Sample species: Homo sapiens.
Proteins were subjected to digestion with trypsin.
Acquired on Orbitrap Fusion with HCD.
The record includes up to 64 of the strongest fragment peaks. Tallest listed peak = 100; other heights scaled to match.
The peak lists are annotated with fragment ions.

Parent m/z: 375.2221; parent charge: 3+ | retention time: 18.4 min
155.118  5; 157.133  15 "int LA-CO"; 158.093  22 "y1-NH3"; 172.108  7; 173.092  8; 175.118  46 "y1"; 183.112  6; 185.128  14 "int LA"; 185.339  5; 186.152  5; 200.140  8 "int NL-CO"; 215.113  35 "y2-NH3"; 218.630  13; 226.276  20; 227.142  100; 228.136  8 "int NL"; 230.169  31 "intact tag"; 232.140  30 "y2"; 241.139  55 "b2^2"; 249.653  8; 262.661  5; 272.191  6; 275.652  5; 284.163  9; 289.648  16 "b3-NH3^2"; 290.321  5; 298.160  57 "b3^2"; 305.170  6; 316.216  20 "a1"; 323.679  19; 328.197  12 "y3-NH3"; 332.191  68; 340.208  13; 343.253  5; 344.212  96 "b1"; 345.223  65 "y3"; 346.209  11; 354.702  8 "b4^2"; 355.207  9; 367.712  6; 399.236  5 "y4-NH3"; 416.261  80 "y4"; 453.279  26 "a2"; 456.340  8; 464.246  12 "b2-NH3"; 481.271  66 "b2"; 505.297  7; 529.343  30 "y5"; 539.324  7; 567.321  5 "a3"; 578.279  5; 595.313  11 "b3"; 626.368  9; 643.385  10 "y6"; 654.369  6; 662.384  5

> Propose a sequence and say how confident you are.
(tmt)-NHNLALGR
Confidence in the match: high, 99%

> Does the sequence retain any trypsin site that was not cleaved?
No missed sites.

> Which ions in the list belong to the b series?
b1, b2, b3 and b4.